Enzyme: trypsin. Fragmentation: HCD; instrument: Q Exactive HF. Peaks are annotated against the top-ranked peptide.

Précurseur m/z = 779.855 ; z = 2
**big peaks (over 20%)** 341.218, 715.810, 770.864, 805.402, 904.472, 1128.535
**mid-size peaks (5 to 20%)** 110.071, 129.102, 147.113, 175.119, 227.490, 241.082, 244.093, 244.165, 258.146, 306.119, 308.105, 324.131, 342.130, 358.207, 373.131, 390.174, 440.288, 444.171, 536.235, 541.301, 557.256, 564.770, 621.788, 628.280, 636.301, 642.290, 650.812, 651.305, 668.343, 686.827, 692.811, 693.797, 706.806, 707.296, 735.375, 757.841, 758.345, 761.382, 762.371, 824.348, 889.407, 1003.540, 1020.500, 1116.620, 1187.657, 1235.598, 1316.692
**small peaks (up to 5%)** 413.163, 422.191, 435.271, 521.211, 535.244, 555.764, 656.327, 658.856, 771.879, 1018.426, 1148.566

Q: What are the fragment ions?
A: 110.071 (Imm-H), 129.102 (y1-H2O), 147.113 (y1), 258.146 (y2-H2O), 306.119 (b3-H2O), 324.131 (b3), 521.211 (b5-H2O), 636.301 (y5), 642.290 (b12++), 686.827 (y12++), 706.806 (b13++), 735.375 (y6), 770.864 (precursor-H2O++), 824.348 (b8), 1020.500 (y9), 1148.566 (y10), 1235.598 (y11)

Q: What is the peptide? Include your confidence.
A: DAHSQGEVVSC[Carbamidomethyl]LEK
Confidence: 90%

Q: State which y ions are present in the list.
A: y1, y5, y6, y9, y10, y11 and y12.

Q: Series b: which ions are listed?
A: b3, b8, b12 and b13.

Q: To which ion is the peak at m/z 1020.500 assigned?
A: The ion at m/z 1020.500 is y9, corresponding to the last 9 residues (GEVVSCLEK), charge 1+.